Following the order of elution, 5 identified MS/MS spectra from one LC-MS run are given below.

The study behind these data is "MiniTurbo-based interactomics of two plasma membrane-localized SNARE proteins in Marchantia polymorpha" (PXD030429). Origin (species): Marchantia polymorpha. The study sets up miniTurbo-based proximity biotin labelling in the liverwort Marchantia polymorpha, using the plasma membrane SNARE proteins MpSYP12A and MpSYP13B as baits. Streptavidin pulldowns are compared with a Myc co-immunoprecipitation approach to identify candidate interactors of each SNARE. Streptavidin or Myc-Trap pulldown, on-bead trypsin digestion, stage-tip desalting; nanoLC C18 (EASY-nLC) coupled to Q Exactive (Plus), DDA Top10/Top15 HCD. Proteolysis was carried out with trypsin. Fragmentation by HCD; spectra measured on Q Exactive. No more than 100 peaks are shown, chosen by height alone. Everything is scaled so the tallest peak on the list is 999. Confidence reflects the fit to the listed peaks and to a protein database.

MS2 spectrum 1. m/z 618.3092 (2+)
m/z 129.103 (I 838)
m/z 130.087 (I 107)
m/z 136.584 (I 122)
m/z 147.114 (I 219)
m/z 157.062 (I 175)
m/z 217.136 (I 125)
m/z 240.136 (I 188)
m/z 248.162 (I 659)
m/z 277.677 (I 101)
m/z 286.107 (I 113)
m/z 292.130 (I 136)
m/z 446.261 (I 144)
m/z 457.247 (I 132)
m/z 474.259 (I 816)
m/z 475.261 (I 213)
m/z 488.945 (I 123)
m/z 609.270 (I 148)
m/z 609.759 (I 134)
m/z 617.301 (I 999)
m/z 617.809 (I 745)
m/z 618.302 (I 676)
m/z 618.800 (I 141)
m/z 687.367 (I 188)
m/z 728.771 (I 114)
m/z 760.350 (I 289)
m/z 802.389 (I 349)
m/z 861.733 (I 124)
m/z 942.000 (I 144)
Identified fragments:
147.114: y1
248.162: y2
474.259: y4
687.367: y7
802.389: y8
760.350: b8
129.103: y1-H2O
130.087: y1-NH3
157.062: b2-H2O
286.107: b3-H2O
617.301: precursor++
475.261: y4 M+1
Leading candidate: SSEKDGGVPETK picked at isotope +2 [85%]
Modified residues: none

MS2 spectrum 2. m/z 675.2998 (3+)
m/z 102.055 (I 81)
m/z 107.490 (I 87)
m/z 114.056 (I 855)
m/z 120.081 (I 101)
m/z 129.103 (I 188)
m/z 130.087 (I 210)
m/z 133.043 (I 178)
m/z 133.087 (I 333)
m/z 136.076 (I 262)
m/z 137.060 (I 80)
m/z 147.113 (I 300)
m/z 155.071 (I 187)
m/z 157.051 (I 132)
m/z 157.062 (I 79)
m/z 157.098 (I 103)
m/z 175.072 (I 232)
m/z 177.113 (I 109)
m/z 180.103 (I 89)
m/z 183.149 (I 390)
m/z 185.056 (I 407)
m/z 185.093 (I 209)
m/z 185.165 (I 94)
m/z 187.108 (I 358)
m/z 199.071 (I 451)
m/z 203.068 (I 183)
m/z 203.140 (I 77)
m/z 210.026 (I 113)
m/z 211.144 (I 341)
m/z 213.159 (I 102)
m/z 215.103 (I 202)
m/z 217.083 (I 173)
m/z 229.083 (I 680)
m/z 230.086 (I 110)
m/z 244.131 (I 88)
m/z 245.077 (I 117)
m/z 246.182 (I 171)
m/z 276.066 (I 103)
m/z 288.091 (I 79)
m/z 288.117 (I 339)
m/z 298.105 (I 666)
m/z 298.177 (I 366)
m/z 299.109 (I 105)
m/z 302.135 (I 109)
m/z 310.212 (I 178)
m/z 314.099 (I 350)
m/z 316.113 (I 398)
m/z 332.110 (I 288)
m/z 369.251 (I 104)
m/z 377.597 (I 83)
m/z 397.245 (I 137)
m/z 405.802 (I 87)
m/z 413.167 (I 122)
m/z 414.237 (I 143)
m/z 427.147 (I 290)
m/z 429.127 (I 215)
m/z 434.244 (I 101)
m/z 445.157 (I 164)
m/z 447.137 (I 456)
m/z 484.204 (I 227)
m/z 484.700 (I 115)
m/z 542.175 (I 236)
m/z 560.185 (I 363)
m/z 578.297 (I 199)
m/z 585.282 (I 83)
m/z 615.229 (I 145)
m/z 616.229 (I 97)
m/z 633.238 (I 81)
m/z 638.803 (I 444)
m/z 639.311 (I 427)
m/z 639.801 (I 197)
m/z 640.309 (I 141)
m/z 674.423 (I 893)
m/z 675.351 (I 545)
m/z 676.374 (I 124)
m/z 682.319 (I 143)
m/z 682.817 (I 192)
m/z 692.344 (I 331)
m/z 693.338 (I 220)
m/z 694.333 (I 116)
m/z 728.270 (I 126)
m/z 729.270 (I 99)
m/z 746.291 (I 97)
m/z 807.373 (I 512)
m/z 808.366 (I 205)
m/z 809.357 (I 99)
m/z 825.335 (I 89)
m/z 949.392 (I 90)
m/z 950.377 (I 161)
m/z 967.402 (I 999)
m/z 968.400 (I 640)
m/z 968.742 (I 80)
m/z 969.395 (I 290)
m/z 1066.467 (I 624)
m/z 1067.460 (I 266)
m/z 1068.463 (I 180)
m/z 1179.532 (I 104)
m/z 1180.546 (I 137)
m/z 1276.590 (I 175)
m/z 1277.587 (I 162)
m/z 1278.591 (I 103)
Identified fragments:
147.113: y1
246.182: y2
434.244: y4
578.297: y6
692.344: y7
807.373: y8
967.402: y9
484.204: y9++
1066.467: y10
1179.532: y11
1276.590: y12
638.803: y12++
746.291: b7
129.103: y1-H2O
130.087: y1-NH3
949.392: y9-H2O
950.377: y9-NH3
694.333: y13-H2O++
728.270: b7-H2O
825.335: b8-H2O
310.212: internal PLV
314.099: internal DSE-H2O
332.110: internal DSE
447.137: internal DSED
102.055: E immonium
133.043: C(cam) immonium
639.311: y12++ M+1
729.270: b7-H2O M+1
968.400: y9 M+1
969.395: y9 M+2
1277.587: y12 M+1
1278.591: y12 M+2
Leading candidate: ADSEDVQ(deam)PLVC(cam)DNGSGMVK picked at isotope +2 [90%]
Modified residues: deamidation on Q7 and carbamidomethylation on C11

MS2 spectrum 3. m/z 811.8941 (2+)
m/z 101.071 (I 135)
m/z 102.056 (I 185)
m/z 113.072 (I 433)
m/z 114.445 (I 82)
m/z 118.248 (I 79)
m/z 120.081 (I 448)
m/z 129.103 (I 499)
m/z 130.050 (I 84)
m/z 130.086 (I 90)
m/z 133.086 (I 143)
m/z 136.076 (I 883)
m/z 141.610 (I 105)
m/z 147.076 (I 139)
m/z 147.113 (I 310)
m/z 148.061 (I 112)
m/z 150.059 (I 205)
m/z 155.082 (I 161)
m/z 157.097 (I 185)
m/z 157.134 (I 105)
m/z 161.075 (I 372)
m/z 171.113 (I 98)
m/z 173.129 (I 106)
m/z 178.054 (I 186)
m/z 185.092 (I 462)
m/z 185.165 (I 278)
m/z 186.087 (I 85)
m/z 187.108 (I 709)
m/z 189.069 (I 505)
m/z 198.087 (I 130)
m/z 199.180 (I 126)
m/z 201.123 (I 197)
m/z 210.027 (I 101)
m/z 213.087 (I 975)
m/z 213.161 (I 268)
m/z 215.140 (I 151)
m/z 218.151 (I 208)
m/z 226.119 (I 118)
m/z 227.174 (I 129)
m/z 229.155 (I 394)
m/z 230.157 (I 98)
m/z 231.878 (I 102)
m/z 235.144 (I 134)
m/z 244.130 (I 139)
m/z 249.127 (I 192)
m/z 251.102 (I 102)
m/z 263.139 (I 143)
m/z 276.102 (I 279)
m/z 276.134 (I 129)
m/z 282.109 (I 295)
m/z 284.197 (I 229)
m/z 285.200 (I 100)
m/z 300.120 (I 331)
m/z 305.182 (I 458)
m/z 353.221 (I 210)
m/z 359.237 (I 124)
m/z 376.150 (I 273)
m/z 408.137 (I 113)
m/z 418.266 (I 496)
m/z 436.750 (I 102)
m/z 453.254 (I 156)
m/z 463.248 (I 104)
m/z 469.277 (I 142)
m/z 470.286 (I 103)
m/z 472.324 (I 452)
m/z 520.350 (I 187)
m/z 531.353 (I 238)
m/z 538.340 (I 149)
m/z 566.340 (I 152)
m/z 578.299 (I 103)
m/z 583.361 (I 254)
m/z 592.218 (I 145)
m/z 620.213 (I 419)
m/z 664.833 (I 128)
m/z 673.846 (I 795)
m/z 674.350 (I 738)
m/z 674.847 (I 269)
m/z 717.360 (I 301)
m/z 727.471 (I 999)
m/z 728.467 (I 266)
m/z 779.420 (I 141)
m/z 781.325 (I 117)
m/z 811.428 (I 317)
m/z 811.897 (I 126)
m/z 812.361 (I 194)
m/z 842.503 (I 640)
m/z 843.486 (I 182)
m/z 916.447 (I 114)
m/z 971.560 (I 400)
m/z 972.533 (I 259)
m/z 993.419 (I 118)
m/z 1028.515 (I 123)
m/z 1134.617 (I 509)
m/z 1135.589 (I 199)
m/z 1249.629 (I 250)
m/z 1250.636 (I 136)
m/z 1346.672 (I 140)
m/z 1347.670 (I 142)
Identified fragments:
147.113: y1
218.151: y2
305.182: y3
418.266: y4
531.353: y5
727.471: y7
842.503: y8
1134.617: y10
1249.629: y11
1346.672: y12
673.846: y12++
717.360: y13++
189.069: b2
276.102: b3
129.103: y1-H2O
130.086: y1-NH3
201.123: y2-NH3
664.833: y12-H2O++
161.075: a2
282.109: internal SPD-H2O
300.120: internal SPD
376.150: internal PDY
102.056: E immonium
136.076: Y immonium
674.350: y12++ M+1
674.847: y12++ M+2
1250.636: y11 M+1
1347.670: y12 M+1
Leading candidate: GMSPDYEDPVILSAK picked at isotope +1 [99%]
Modified residues: none

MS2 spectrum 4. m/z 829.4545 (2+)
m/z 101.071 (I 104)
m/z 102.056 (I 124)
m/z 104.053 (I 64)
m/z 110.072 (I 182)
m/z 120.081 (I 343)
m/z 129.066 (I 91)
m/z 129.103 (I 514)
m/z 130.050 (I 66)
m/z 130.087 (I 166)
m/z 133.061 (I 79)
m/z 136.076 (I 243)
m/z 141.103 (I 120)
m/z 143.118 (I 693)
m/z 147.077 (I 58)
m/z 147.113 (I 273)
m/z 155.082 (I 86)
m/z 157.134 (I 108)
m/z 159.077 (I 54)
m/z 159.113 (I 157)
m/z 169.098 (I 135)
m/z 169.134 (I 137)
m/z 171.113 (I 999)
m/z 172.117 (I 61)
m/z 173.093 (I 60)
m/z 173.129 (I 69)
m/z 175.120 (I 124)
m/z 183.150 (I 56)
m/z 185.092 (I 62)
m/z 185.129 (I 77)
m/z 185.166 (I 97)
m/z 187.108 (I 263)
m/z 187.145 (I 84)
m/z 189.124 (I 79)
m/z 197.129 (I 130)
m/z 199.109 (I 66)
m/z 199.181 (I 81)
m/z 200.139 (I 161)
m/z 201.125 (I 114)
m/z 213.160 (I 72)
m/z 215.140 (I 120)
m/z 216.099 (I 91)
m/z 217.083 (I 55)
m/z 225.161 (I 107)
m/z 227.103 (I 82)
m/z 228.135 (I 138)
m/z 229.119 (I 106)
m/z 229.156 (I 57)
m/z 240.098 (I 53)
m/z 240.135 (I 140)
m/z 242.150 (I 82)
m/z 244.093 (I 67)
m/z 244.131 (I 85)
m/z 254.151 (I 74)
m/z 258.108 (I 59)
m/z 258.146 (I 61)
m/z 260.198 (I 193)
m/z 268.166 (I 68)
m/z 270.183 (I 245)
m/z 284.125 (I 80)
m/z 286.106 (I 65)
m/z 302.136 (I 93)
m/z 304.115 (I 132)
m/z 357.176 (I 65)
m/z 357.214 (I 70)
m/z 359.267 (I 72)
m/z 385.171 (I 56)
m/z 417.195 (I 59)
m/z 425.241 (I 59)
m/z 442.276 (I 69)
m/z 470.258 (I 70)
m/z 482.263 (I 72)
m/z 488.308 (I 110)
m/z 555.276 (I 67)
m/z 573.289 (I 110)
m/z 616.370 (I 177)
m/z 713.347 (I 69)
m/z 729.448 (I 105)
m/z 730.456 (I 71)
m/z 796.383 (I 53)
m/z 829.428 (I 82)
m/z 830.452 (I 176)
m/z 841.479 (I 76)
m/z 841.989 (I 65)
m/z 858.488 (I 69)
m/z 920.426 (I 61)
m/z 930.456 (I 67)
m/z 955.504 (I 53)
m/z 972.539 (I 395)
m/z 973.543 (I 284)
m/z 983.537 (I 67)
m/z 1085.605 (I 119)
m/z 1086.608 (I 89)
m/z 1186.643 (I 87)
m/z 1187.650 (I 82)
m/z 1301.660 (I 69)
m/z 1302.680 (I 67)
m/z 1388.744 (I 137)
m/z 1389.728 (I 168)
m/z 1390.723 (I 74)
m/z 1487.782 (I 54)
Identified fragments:
147.113: y1
260.198: y2
359.267: y3
488.308: y4
616.370: y5
729.448: y6
858.488: y7
972.539: y8
1388.744: y12
1487.782: y13
171.113: b2
270.183: b3
357.214: b4
573.289: b6
129.103: y1-H2O
130.087: y1-NH3
841.479: y7-NH3
955.504: y8-NH3
555.276: b6-H2O
143.118: a2
284.125: internal VSD-H2O
286.106: internal SDT-H2O
302.136: internal VSD
304.115: internal SDT
357.176: internal INE
101.071: Q immonium
102.056: E immonium
172.117: b2 M+1
730.456: y6 M+1
973.543: y8 M+1
Leading candidate: AVVSDTINEIQEVLK [99%]
Modified residues: none

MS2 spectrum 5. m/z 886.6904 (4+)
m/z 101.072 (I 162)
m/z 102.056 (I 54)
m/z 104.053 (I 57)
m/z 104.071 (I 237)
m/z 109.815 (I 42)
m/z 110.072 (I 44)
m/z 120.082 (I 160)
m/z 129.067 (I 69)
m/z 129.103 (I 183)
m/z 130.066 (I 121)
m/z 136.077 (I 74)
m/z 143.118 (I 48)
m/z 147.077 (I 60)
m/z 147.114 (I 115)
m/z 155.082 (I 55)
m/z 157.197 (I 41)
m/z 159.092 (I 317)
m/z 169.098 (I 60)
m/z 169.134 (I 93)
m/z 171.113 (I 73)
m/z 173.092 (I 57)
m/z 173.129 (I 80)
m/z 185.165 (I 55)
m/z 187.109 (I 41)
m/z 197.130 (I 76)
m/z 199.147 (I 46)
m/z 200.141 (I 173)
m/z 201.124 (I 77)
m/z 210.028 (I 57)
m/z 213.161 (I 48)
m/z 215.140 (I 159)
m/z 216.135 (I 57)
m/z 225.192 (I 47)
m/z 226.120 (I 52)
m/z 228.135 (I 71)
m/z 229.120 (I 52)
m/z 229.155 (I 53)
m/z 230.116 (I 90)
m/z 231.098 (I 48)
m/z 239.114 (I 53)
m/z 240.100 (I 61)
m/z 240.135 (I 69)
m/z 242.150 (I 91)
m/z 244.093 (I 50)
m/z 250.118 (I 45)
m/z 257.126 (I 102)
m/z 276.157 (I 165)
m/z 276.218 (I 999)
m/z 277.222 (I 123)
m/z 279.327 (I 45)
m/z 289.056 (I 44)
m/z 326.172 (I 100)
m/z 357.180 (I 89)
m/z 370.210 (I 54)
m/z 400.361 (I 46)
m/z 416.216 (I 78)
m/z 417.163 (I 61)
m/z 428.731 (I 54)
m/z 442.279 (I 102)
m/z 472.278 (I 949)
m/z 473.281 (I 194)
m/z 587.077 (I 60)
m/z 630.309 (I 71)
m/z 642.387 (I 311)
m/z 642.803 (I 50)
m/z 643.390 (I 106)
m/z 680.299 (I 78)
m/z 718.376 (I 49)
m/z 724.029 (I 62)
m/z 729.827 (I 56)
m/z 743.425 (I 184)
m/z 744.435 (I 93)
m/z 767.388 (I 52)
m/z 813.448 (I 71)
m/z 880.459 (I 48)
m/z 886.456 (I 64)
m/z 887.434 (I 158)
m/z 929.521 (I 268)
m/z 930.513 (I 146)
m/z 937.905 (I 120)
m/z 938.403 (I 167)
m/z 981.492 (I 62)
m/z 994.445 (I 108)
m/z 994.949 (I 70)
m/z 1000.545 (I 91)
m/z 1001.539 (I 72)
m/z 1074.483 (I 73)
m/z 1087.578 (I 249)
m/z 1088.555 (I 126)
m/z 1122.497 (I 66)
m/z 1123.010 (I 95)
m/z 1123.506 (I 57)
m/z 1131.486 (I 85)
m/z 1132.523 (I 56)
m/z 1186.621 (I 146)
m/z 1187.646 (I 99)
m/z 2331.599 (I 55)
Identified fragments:
147.114: y1
276.157: y2
472.278: y4
642.387: y6
743.425: y7
929.521: y8
1000.545: y9
1087.578: y10
216.135: b2
416.216: b4
1074.483: b10
1131.486: b11
680.299: b13++
729.827: b14++
937.905: b18++
994.445: b19++
1122.497: b21++
129.103: y1-H2O
130.066: y2-NH3++
326.172: internal PVE
357.180: internal DIQ
370.210: internal IQQ
417.163: internal AESE
101.072: Q immonium
102.056: E immonium
104.053: M immonium
159.092: W immonium
473.281: y4 M+1
643.390: y6 M+1
744.435: y7 M+1
938.403: b18++ M+1
994.949: b19++ M+1
1001.539: y9 M+1
Leading candidate: SKAESEANEQGPMVTEADIQQIVSAWTGIPVEK picked at isotope +1 [98%]
Modified residues: none